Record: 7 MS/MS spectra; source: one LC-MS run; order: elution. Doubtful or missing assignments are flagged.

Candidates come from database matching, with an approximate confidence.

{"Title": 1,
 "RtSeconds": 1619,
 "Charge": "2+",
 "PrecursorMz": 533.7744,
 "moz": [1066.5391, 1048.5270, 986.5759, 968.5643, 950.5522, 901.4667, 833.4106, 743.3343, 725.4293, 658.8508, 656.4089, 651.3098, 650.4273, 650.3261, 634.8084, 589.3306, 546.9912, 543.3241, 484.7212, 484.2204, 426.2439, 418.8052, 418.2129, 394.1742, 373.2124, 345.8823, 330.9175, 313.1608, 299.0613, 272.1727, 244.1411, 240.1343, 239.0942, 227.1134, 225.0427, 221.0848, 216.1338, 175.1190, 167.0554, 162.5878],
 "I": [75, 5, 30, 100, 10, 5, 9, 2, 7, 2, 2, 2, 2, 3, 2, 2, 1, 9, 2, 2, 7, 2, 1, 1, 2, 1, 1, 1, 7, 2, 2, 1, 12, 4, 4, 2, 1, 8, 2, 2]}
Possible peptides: {"SRS[+79.9663]LPGTLR": "90%"}
Peak identities:
y1: 175.1190
b2-NH3: 227.1134
b2: 244.1411
b3-H3PO4: 313.1608
b4-H3PO4: 426.2439
y5: 543.3241
y6: 656.4089
y7-H3PO4: 725.4293
prec: 1066.5391

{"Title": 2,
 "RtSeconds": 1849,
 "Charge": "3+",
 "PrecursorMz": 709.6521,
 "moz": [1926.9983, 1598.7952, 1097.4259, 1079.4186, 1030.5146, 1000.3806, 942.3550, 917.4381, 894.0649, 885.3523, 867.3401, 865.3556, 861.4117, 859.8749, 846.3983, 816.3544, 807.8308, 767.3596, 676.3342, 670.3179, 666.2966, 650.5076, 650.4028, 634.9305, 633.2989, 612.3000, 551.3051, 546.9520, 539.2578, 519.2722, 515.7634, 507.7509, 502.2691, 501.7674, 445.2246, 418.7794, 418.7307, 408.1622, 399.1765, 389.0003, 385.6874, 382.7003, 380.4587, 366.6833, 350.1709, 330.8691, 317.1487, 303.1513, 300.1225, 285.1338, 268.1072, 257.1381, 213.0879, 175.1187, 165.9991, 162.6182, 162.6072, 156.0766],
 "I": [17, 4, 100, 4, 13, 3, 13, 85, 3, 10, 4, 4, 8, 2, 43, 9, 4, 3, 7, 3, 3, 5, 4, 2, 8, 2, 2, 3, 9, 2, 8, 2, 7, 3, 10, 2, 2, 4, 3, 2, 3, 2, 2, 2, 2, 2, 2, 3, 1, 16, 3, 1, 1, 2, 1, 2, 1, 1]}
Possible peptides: no peptide assigned

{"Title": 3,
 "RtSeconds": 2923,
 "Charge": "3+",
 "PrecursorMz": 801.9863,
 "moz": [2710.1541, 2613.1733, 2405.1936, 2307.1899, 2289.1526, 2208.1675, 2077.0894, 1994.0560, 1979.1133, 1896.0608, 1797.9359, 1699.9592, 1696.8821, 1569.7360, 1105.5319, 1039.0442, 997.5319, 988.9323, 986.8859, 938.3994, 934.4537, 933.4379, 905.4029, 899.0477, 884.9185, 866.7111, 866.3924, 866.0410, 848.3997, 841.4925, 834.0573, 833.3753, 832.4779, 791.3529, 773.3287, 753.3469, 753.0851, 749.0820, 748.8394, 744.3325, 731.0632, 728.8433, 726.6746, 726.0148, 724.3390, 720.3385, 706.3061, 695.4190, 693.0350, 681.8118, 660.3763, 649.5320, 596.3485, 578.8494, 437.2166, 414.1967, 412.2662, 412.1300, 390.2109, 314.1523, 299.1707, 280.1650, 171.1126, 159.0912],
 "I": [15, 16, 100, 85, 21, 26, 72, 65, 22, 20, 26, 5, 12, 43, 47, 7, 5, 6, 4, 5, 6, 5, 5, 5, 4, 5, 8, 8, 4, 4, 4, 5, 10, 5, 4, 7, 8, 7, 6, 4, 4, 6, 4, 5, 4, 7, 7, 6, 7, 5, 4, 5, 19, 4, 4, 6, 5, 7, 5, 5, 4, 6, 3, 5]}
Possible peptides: {"GSWTS[+79.9663]C[+57.0215]SSGSHDNIQTMQQGR": "15%", "GSWTSC[+57.0215]SSGS[+79.9663]HDNIQTMQQGR": "10%", "GSWTSC[+57.0215]S[+79.9663]SGSHDNIQTMQQGR": "5%", "GSWTSC[+57.0215]SS[+79.9663]GSHDNIQTMQQGR": "5%", "another sequence or form": "65%"}
Peak identities, taking the likeliest candidate:
imm. W: 159.0912
y6: 720.3385
y7: 848.3997
y17^2+: 986.8859

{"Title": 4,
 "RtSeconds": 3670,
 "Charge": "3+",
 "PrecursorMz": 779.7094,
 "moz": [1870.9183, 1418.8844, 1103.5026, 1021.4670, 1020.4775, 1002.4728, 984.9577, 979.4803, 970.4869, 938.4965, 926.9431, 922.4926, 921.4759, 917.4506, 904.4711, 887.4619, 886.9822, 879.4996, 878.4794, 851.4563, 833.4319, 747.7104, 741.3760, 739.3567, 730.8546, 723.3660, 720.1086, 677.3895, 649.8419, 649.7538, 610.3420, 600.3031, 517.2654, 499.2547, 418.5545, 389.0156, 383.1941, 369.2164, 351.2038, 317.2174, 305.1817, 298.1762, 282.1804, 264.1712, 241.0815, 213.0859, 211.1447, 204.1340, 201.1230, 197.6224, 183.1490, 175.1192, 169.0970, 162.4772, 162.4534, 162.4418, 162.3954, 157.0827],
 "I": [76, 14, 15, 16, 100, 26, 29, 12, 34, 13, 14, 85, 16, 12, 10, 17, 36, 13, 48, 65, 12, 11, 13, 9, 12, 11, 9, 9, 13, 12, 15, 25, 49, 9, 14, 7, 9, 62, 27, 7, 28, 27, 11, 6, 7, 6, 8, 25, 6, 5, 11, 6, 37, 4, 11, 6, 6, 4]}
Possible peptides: {"APISPGLDVKGTT[+79.9663]PPKT[+79.9663]PDTGK": "85%", "another sequence or form": "15%"}
Peak identities:
b2: 169.0970
PI-CO internal: 183.1490
IS internal: 201.1230
y2: 204.1340
PI internal: 211.1447
PD internal: 213.0859
b3-H2O: 264.1712
b3: 282.1804
PIS internal: 298.1762
y3: 305.1817
b4-H2O: 351.2038
b4: 369.2164
PGLD internal: 383.1941
y5-H2O: 499.2547
y5: 517.2654
y6-H3PO4: 600.3031
b13-H3PO4^2+: 610.3420
y9-H3PO4: 922.4926
y19-H3PO4^2+: 979.4803
y18^2+: 984.9577
y9-H2O: 1002.4728
y9: 1020.4775
y18-H3PO4: 1870.9183

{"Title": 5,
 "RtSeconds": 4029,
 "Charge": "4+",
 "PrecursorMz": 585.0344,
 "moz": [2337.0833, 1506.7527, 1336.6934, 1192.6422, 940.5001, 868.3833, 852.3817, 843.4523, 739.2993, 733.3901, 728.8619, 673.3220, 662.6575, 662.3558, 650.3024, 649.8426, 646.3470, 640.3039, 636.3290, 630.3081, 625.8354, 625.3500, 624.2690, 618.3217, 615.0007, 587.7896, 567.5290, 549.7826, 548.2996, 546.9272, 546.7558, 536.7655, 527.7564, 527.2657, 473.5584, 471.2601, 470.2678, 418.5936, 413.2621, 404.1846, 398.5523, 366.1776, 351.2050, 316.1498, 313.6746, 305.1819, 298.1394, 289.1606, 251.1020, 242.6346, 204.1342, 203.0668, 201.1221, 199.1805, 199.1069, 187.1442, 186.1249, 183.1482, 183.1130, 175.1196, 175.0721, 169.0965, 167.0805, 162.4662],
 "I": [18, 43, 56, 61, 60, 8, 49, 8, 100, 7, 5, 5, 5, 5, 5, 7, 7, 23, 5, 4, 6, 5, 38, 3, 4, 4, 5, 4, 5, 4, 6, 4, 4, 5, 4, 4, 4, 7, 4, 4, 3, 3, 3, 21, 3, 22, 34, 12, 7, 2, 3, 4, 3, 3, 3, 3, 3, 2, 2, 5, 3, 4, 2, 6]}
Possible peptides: {"APIS[+79.9663]PGLDVKGTT[+79.9663]PPKTPDTGK": "75%", "APIS[+79.9663]PGLDVKGT[+79.9663]TPPKTPDTGK": "15%"}
Peak identities, taking the likeliest candidate:
b2: 169.0965
y2-H2O: 186.1249
y2: 204.1342
y3: 305.1819
b4-H3PO4: 351.2050
y18^3+: 630.3081
PPKTPD internal: 636.3290
y12^2+: 640.3039
b8-H3PO4: 733.3901
y8: 843.4523
y9: 940.5001
y14: 1506.7527

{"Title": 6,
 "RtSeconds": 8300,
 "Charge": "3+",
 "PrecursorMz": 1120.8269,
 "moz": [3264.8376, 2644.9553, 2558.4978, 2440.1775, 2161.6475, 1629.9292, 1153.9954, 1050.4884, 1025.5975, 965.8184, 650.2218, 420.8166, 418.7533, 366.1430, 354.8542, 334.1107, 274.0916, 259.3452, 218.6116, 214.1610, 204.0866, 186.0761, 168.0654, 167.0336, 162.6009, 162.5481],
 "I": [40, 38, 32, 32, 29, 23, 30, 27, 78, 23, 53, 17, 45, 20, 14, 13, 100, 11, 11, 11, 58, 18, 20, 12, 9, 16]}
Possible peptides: unidentified

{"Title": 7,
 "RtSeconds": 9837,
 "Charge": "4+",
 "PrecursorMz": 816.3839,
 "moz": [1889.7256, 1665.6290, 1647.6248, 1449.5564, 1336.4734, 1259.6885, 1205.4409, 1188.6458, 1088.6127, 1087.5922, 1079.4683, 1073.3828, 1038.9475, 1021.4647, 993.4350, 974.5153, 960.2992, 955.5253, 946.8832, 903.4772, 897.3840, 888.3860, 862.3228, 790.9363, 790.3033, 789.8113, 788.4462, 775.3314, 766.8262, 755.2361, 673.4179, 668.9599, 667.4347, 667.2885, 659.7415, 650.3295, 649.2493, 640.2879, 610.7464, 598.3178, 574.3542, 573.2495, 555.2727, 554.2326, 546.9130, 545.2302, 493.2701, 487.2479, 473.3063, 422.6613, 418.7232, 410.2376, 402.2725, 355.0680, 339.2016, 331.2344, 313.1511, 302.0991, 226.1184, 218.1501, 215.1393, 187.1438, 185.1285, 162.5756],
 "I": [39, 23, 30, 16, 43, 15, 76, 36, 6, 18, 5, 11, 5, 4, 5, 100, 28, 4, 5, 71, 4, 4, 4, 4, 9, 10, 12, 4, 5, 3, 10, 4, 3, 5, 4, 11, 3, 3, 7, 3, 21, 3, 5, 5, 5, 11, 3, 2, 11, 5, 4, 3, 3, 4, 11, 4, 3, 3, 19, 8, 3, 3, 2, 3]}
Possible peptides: {"HSHMSSS[+79.9663]GSINMLESPQLATLADDVTAALAK": "25%", "HSHMS[+79.9663]SSGSINMLESPQLATLADDVTAALAK": "25%", "HSHMSS[+79.9663]SGSINMLESPQLATLADDVTAALAK": "20%", "HS[+79.9663]HMSSSGSINMLESPQLATLADDVTAALAK": "20%"}
Peak identities, taking the likeliest candidate:
LA internal: 185.1285
TL-CO internal: 187.1438
TL internal: 215.1393
y2: 218.1501
PQ internal: 226.1184
ADD internal: 302.0991
SPQ internal: 313.1511
y3: 331.2344
PQL internal: 339.2016
y4: 402.2725
PQLA internal: 410.2376
y5: 473.3063
b11-H3PO4^2+: 554.2326
y6: 574.3542
b6-H2O: 649.2493
b12-H2O^2+: 659.7415
y7: 673.4179
y8: 788.4462
b14^2+: 789.8113
y16-NH3^2+: 790.9363
y9: 903.4772
y19-NH3^2+: 955.5253
b9-H2O: 960.2992
y10: 974.5153
b10-H3PO4: 993.4350
b10-H2O: 1073.3828
b20-H2O^2+: 1079.4683
y11: 1087.5922
y12: 1188.6458
b11: 1205.4409
y13: 1259.6885
b12: 1336.4734
b13: 1449.5564
b15-H2O: 1647.6248
b15: 1665.6290

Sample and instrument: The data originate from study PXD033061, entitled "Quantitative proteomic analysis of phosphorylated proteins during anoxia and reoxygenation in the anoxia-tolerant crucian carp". This sample is of Carassius carassius origin. Conditions of this sample: material: brain; extract: phosphopeptides (TiO2 enrichment). Peptides were produced with trypsin as the protease. What were the spectra measured on? Q Exactive.